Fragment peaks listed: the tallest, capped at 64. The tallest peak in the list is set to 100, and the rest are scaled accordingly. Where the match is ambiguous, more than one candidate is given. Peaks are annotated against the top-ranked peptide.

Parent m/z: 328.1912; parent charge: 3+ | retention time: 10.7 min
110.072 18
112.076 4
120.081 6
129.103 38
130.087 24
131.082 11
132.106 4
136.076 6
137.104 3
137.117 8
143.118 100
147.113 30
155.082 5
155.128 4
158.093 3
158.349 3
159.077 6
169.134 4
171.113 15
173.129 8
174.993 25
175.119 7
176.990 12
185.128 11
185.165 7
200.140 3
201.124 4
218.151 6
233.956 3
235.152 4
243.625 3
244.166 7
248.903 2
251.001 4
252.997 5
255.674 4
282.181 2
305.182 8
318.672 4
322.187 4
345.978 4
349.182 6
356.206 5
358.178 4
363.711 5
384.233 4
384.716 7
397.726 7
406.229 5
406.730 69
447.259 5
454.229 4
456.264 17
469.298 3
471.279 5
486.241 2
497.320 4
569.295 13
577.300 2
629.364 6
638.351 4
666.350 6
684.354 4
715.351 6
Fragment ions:
y1 +K	147.11
y2 +P	244.17
y7^2	406.73
y8^2 +V	456.26
b2 +AV	171.11
y1-18	129.10
y1-17	130.09
y7-18^2	397.73
y8-18^2	447.26
a2	143.12
prec-18^3	322.19
Possible peptides:
1. AVPQTNKPK (confidence 0.25)
2. something unlisted (confidence 0.75)
Precursor neutral mass: 981.552 Da

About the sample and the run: Biological source: Homo sapiens. Fragmented using HCD.